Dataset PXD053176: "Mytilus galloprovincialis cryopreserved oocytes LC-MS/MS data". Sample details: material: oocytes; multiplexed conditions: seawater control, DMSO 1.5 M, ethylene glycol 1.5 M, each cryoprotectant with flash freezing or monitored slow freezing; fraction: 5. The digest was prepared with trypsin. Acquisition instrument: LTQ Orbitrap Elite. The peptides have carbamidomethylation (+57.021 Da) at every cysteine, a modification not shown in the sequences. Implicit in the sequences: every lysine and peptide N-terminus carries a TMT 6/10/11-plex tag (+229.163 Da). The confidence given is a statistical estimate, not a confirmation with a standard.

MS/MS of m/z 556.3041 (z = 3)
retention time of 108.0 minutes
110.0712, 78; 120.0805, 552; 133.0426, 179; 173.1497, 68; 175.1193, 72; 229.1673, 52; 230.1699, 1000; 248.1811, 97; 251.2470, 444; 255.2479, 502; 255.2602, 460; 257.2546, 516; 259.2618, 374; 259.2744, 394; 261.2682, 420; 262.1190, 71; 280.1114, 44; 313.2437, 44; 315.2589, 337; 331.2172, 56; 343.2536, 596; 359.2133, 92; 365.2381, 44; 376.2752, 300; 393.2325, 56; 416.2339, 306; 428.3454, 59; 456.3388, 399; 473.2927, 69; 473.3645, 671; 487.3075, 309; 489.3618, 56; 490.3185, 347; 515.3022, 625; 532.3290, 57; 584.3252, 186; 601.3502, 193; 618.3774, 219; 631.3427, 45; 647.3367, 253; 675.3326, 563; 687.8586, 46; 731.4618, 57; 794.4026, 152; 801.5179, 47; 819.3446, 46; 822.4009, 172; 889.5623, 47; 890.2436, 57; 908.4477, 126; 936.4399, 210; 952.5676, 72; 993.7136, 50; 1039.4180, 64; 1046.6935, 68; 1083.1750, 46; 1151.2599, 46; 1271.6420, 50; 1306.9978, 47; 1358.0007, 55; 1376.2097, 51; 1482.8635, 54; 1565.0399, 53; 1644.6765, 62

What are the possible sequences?
EGVCFNIQNK (prob. 99%)

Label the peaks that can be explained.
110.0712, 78 [unassigned]; 120.0805, 552 [immonium F]; 133.0426, 179 [immonium C(cam)]; 173.1497, 68 [unassigned]; 175.1193, 72 [unassigned]; 229.1673, 52 [unassigned]; 230.1699, 1000 [intact tag]; 248.1811, 97 [unassigned]; 251.2470, 444 [unassigned]; 255.2479, 502 [unassigned]; 255.2602, 460 [unassigned]; 257.2546, 516 [unassigned]; 259.2618, 374 [unassigned]; 259.2744, 394 [unassigned]; 261.2682, 420 [unassigned]; 262.1190, 71 [unassigned]; 280.1114, 44 [unassigned]; 313.2437, 44 [unassigned]; 315.2589, 337 [unassigned]; 331.2172, 56 [a1]; 343.2536, 596 [unassigned]; 359.2133, 92 [b1]; 365.2381, 44 [unassigned]; 376.2752, 300 [y1]; 393.2325, 56 [unassigned]; 416.2339, 306 [b2]; 428.3454, 59 [unassigned]; 456.3388, 399 [unassigned]; 473.2927, 69 [y2-NH3]; 473.3645, 671 [unassigned]; 487.3075, 309 [a3]; 489.3618, 56 [unassigned]; 490.3185, 347 [y2]; 515.3022, 625 [b3]; 532.3290, 57 [unassigned]; 584.3252, 186 [unassigned]; 601.3502, 193 [y3-NH3]; 618.3774, 219 [y3]; 631.3427, 45 [unassigned]; 647.3367, 253 [a4]; 675.3326, 563 [b4]; 687.8586, 46 [unassigned]; 731.4618, 57 [y4]; 794.4026, 152 [a5]; 801.5179, 47 [unassigned]; 819.3446, 46 [unassigned]; 822.4009, 172 [b5]; 889.5623, 47 [unassigned]; 890.2436, 57 [unassigned]; 908.4477, 126 [a6]; 936.4399, 210 [b6]; 952.5676, 72 [unassigned]; 993.7136, 50 [unassigned]; 1039.4180, 64 [unassigned]; 1046.6935, 68 [unassigned]; 1083.1750, 46 [unassigned]; 1151.2599, 46 [unassigned]; 1271.6420, 50 [unassigned]; 1306.9978, 47 [unassigned]; 1358.0007, 55 [unassigned]; 1376.2097, 51 [unassigned]; 1482.8635, 54 [unassigned]; 1565.0399, 53 [unassigned]; 1644.6765, 62 [unassigned]